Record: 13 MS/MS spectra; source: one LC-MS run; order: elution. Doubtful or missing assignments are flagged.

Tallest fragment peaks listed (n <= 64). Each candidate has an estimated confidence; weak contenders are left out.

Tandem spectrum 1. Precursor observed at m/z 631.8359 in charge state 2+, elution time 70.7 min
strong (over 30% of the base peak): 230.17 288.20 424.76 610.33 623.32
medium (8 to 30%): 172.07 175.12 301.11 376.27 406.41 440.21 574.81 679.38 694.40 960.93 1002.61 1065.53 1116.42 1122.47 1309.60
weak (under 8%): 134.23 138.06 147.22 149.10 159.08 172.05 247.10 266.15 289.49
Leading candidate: unassigned
Measured neutral mass: 1261.657 Da

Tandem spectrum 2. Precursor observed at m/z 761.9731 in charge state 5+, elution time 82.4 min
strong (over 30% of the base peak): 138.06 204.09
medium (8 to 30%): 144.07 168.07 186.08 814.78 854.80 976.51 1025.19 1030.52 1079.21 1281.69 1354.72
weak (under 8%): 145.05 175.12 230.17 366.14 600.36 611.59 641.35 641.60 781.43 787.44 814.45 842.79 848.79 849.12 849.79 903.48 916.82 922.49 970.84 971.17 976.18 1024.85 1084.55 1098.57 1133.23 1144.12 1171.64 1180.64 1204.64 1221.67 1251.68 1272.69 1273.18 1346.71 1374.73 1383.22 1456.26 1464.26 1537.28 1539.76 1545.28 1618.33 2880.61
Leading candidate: unidentified
Measured neutral mass: 3804.829 Da

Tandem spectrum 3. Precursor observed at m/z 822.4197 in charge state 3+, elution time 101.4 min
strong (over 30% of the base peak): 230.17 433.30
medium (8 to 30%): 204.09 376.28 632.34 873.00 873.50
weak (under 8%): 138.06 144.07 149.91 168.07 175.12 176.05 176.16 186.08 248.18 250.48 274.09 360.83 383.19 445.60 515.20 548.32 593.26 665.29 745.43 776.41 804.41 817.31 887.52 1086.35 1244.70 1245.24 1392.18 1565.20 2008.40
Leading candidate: none found
Measured neutral mass: 2464.237 Da

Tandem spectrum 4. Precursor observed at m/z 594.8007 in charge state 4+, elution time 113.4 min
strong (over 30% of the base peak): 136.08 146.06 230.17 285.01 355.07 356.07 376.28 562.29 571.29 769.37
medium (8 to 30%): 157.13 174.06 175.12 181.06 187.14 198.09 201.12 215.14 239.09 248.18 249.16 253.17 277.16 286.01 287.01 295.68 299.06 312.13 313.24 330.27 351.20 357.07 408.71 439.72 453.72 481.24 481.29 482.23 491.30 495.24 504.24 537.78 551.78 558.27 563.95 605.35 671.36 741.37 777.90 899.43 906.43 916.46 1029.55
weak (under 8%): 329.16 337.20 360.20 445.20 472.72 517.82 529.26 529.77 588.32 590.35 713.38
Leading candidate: (ac)-MDIRPNHTIYINNM(ox)NDK(tmt)
Confidence in the match: favoured
Measured neutral mass: 2375.174 Da
Fragment assignments: 230.17 (tag ion), 376.28 (y1), 769.37 (b6), 136.08 (immonium Y), 146.06 (a1), 495.24 (b8-18(2+)), 491.30 (y2), 481.29 (internal-IRPN), 174.06 (b1), 558.27 (b4), 453.72 (b7(2+)), 504.24 (b8(2+)), 741.37 (a6), 482.23 (y6-17(2+)), 916.46 (y6-64), 605.35 (y3), 551.78 (b9-18(2+)), 906.43 (b7), 1029.55 (y7-64), 588.32 (y3-17), 445.20 (b7-17(2+))

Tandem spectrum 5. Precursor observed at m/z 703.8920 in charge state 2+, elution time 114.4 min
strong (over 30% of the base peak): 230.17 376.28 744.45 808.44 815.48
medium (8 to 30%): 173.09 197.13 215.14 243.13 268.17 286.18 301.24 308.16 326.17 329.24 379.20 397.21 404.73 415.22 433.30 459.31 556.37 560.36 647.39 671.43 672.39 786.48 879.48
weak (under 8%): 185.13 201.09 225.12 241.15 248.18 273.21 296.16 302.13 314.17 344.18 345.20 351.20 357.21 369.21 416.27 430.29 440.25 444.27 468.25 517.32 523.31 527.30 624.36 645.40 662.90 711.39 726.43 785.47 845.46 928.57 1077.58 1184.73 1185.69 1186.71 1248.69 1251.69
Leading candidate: no confident match
Measured neutral mass: 1405.769 Da

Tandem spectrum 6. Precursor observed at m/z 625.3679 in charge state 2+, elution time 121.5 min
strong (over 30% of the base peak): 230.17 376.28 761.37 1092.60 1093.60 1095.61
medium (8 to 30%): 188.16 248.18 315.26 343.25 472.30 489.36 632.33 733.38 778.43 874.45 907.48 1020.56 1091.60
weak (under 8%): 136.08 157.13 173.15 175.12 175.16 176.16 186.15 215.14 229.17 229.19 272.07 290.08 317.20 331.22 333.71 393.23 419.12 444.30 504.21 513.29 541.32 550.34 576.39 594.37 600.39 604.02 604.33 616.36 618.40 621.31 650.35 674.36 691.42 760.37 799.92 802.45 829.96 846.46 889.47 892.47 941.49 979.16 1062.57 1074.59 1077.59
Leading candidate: none found
Measured neutral mass: 1248.721 Da

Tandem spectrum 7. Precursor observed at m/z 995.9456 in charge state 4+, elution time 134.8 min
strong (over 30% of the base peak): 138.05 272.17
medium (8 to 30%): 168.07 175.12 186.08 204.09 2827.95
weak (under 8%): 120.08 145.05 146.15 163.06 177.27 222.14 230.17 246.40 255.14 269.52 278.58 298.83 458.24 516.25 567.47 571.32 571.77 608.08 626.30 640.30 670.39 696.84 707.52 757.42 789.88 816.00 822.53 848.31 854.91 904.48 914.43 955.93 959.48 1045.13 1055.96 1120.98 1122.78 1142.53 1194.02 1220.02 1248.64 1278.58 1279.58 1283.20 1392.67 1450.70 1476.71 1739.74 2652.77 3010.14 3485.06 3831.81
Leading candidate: no reliable match
Measured neutral mass: 3979.753 Da

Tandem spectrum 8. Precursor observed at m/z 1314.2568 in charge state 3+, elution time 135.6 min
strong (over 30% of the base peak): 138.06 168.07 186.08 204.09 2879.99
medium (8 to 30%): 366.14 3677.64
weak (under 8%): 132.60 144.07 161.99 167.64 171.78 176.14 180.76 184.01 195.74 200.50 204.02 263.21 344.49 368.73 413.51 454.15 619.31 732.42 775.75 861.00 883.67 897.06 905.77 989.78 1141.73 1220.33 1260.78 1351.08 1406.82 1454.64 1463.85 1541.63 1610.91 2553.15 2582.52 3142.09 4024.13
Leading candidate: not identified
Measured neutral mass: 3939.749 Da

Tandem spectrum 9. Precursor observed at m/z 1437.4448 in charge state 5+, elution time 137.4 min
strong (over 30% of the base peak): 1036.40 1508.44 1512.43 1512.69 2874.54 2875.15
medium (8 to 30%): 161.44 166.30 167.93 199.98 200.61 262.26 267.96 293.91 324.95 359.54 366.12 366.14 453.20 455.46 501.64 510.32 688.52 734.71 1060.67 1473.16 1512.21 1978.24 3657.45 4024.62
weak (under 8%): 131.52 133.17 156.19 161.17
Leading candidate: no confident match
Measured neutral mass: 7182.188 Da

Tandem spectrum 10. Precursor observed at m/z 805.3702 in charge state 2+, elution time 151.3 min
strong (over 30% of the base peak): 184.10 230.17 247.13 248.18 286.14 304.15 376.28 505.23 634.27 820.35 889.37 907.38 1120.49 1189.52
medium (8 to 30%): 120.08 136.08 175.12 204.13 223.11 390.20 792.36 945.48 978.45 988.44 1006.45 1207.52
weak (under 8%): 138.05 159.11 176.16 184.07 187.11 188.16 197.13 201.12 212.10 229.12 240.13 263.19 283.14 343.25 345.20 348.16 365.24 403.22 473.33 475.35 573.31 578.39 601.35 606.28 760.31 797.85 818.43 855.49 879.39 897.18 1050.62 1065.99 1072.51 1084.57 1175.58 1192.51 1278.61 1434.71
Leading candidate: not identified
Measured neutral mass: 1608.726 Da

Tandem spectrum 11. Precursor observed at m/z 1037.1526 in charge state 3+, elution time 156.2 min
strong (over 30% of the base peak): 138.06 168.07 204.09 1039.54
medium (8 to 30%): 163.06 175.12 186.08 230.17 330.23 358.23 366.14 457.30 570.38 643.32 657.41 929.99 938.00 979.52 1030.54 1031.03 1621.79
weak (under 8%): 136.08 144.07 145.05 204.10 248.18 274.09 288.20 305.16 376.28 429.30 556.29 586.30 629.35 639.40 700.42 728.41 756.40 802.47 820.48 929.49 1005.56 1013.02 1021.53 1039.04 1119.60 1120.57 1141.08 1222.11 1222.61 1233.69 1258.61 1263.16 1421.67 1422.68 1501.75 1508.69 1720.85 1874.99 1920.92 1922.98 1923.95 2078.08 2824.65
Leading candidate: not identified
Measured neutral mass: 3108.436 Da

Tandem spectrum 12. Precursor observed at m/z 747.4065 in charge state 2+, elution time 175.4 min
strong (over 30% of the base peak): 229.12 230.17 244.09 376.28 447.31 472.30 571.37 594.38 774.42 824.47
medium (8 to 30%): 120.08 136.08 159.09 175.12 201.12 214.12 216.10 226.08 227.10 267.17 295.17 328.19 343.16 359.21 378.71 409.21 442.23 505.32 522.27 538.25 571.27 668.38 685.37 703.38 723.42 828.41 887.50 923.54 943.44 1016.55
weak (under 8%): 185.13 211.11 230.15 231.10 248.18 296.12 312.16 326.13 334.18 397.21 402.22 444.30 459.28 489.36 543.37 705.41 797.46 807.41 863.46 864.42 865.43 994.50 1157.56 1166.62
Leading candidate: unassigned
Measured neutral mass: 1492.798 Da
A peptide near this m/z would explain some peaks: (tmt)-GDLSTALEVAIDC(cam)YEK(tmt) (3+), giving 376.28 (y1), 402.22 (b2), 505.32 (y2), 668.38 (y3), 703.38 (b5), 774.42 (b6), 828.41 (y4), 887.50 (b7), 943.44 (y5), 1016.55 (b8)

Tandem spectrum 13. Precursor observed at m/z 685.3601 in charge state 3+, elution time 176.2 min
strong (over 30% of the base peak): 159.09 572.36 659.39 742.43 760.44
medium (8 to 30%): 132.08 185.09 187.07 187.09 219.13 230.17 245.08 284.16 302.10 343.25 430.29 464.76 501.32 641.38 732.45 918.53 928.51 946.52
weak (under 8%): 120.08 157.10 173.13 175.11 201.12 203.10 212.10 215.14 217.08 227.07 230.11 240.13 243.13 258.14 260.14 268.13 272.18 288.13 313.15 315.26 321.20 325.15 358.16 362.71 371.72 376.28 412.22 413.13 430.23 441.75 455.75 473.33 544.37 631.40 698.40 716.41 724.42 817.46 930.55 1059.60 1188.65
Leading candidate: unidentified
Measured neutral mass: 2053.058 Da

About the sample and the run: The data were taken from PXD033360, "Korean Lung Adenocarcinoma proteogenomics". Organism of origin: Homo sapiens. Experimental condition: material: lung tissue; clinical group: never-smoker lung adenocarcinoma without EGFR or ALK alteration; extract: tryptic peptides, high-pH reversed-phase fraction, global proteome; fraction: 10. Proteins were digested with trypsin. Acquisition: HCD on Q Exactive.